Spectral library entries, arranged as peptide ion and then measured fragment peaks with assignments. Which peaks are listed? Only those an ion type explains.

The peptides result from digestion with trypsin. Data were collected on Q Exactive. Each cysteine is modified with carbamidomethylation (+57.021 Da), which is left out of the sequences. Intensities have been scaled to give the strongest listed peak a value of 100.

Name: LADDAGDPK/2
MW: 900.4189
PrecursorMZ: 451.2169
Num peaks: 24
70.066 10 imm. P
84.082 10 imm. K-NH3
86.097 100 imm. L/I
101.108 3 imm. K
129.103 11 y1-H2O
130.087 1 y1-NH3
147.114 8 y1
157.134 41 a2
185.130 23 b2
187.072 3 AD internal
226.156 12 y2-H2O
231.062 2 DD internal
244.095 3 DAG internal
244.167 95 y2
300.157 3 b3
302.099 4 ADD internal
359.121 3 DDAG internal
373.139 3 ADDA internal
415.185 2 b4
416.218 3 y4
487.254 8 y5
602.285 4 y6
717.309 15 y7
788.346 12 y8
P(correct): 99%